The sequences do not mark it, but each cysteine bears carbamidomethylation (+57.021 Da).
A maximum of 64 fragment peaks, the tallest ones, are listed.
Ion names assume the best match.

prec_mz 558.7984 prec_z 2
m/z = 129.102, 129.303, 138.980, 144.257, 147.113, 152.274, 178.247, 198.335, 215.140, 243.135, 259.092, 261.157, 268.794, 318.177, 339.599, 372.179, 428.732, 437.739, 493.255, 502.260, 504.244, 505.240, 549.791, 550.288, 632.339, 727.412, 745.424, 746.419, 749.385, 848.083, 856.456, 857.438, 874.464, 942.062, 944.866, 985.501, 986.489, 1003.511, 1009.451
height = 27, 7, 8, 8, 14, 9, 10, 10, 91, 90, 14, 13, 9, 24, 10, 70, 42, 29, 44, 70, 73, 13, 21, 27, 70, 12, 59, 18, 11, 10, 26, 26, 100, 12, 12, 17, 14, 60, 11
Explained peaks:
147.113 → y1 +K
261.157 → y2 +N
318.177 → y3 +G
504.244 → y5 +GE
632.339 → y6 +K
745.424 → y7 +L
874.464 → y8 +E
437.739 → y8(2+)
1003.511 → y9 +E
502.260 → y9(2+)
243.135 → b2 +IE
372.179 → b3 +E
129.102 → y1-H2O
727.412 → y7-H2O
857.438 → y8-NH3
985.501 → y9-H2O
986.489 → y9-NH3
493.255 → y9-H2O(2+)
215.140 → a2
549.791 → parent-H2O(2+)
550.288 → parent-NH3(2+)
259.092 → int(EE)
Matches:
* IEELKGEGNK (very strong, 99%)
Elemental formula: C47H81N13O18
Precursor error: -0.0 ppm
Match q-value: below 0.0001
Protein match: Co-chaperone protein daf-41 (daf-41, Q23280)
Residues: 27-36
Species: Caenorhabditis elegans
Order taken from the database: G6-E7

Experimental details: Source organism: Caenorhabditis elegans. The sample: material: whole body; genotype: wild type; treatment: Escherichia coli OP50 (control); time: 12 h post L4 (young adult); medium: peptone-free medium plates. Proteins were subjected to digestion with trypsin. Run on Orbitrap Fusion Lumos, fragmented with HCD.